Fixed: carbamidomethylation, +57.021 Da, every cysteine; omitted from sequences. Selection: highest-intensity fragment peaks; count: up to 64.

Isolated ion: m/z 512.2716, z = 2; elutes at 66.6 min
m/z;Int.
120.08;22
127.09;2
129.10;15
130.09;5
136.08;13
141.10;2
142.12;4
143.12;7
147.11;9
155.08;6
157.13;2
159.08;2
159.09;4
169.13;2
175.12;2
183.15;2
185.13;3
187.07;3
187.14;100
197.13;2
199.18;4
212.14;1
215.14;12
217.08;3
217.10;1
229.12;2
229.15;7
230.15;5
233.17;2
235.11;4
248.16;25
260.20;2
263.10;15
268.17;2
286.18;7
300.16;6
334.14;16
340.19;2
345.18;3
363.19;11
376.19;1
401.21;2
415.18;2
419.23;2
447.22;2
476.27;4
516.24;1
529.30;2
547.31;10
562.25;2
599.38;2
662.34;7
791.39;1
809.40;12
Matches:
#1 TLFDALDTK, confident, 99%
Elemental formula: C46H74N10O16
Monoisotopic mass: 1022.5284 Da
Intensity explained: 79%
Bonds covered: 7 of 8
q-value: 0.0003
Protein: Uncharacterized protein (TDE_2708, Q73J68)
Protein positions: 1298-1306
Protein's organism: Treponema denticola
Observed mass: 1022.529 Da
Residues the ladder does not order: T1-L2
Ion assignments:
  120.08 imm F
  129.10 y(1)-H2O
  130.09 y(1)-NH3
  147.11 y(1)
  157.13 internal-AL-CO
  159.08 internal-DA-CO
  185.13 internal-AL
  187.07 internal-DA
  187.14 a(2)
  197.13 b(2)-H2O
  215.14 b(2)
  217.08 internal-DT
  229.12 internal-LD
  230.15 y(2)-H2O
  235.11 internal-FD-CO
  248.16 y(2)
  263.10 internal-FD
  300.16 internal-DAL
  334.14 internal-FDA
  345.18 y(3)-H2O
  363.19 y(3)
  376.19 internal-LFD
  415.18 internal-DALD
  447.22 internal-LFDA
  476.27 y(4)
  529.30 y(5)-H2O
  547.31 y(5)
  662.34 y(6)
  791.39 y(7)-H2O
  809.40 y(7)

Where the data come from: Derived from Treponema denticola ATCC 35405. The sample: strain: ATCC 35405. Cleavage enzyme: trypsin. Mass spectrometer: Q Exactive.